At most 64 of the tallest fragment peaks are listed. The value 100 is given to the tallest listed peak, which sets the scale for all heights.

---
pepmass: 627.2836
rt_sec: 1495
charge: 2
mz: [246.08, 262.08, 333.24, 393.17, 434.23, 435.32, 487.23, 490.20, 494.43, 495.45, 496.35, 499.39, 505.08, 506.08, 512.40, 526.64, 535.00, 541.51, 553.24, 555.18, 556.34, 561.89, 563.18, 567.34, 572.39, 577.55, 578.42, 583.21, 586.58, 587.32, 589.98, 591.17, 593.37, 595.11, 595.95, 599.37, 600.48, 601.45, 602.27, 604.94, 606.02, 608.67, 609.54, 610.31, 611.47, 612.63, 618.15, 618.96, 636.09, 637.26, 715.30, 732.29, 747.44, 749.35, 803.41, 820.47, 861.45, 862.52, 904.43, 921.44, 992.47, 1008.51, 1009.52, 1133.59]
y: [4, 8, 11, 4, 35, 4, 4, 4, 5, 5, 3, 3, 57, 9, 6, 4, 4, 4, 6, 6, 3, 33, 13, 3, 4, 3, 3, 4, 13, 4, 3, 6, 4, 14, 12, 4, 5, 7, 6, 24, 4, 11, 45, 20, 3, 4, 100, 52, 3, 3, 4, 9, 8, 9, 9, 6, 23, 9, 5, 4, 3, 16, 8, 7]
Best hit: MNM[Oxidation]NELATASR (0.99)
Theoretical neutral mass: 1252.5540 Da
Matched intensity: 52%
Bonds covered: 9 of 10
Neutral mass: 1252.553 Da
Order not shown by the fragments: S10-R11
Fragment assignments: 246.08: b2, 262.08: y2, 333.24: y3, 393.17: b3, 434.23: y4, 435.32: y4 isotope, 487.23: y5-H2O, 490.20: b4-NH3, 505.08: y5 or y9 2+, 561.89: y10 2+, 618.15: precursor-H2O 2+, 636.09: b5, 732.29: b6-NH3, 747.44: y7, 749.35: b6, 803.41: b7-NH3, 820.47: b7, 861.45: y8, 862.52: y8 isotope, 904.43: b8-NH3, 921.44: b8, 992.47: b9, 1008.51: y9, 1009.52: y9 isotope

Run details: Cell pellets sonicated, proteins separated by SDS-PAGE with in-gel digestion, or S-Trap plus basic pH reversed-phase fractionation for pairwise pellets; supernatants enriched with StrataClean beads then gel. C18 nanoLC, CID data-dependent MS/MS on LTQ Orbitrap, Velos Pro or Elite. Protein digestion was performed with trypsin. Fragmentation | CID. Expect fragment mass errors of up to 0.5 m/z.